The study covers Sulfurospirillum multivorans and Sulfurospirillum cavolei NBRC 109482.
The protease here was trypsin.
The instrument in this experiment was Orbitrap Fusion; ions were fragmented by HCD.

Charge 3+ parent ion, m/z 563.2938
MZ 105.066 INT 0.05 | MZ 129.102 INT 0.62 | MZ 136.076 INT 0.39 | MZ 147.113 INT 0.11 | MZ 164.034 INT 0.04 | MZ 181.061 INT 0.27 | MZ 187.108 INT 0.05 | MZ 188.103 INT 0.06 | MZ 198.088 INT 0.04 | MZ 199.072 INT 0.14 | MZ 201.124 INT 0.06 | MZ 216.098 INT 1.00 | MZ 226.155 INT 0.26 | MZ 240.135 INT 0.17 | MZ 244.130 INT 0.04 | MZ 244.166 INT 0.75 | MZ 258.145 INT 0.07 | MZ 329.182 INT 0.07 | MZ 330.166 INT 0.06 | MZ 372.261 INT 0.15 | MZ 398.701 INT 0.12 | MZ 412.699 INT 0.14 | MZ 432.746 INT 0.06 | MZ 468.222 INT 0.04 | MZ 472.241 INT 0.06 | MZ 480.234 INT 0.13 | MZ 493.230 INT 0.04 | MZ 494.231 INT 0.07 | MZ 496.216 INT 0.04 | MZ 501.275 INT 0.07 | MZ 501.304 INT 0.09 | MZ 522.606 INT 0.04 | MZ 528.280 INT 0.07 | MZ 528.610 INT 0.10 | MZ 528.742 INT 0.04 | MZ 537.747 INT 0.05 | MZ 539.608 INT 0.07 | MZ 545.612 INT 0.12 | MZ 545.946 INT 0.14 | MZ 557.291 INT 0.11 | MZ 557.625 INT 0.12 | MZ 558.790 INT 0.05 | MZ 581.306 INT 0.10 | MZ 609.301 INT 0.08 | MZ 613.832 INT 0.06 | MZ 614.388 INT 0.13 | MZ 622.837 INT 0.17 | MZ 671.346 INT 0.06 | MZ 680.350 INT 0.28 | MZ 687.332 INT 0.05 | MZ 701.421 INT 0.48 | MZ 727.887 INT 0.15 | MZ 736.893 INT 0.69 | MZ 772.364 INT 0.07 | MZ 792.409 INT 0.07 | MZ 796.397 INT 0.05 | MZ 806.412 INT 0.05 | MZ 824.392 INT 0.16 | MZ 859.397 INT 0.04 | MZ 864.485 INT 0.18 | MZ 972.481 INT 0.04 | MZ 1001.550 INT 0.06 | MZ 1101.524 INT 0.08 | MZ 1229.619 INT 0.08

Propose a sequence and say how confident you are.
SQLDKDHYSLEKPK
Est. probability: 0.99

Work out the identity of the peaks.
y1-H2O+ = 129.102; imm(Y) = 136.076; y1+ = 147.113; a2+ = 188.103; b2-H2O+ = 198.088; b2-NH3+ = 199.072; int SL = 201.124; b2+ = 216.098; y2-H2O+ = 226.155; int EK-H2O = 240.135; int DK = 244.130; y2+ = 244.166; int EK = 258.145; b3+ = 329.182; int SLE = 330.166; y3+ = 372.261; b7++ = 412.699; y7++ = 432.746; int LDKD = 472.241; int YSLE = 493.230; b8++ = 494.231; int DKDH = 496.216; y8++ = 501.275; y4+ = 501.304; b9-H2O++ = 528.742; b9++ = 537.747; p-H2O+++ = 557.291; p-H2O+++ M+1 = 557.625; y9++ = 558.790; y10-H2O++ = 613.832; y5+ = 614.388; y10++ = 622.837; y11-H2O++ = 671.346; y11++ = 680.350; b6+ = 687.332; y6+ = 701.421; y12-H2O++ = 727.887; y12++ = 736.893; y13-NH3++ = 792.409; a7+ = 796.397; b7+ = 824.392; y7+ = 864.485; y8+ = 1001.550

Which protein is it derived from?
Lon protease (lon, A0AA86AM78, Sulfurospirillum multivorans), residues 321 to 334.

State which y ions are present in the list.
y1, y2, y3, y4, y5, y6, y7, y8, y9, y10, y11 and y12.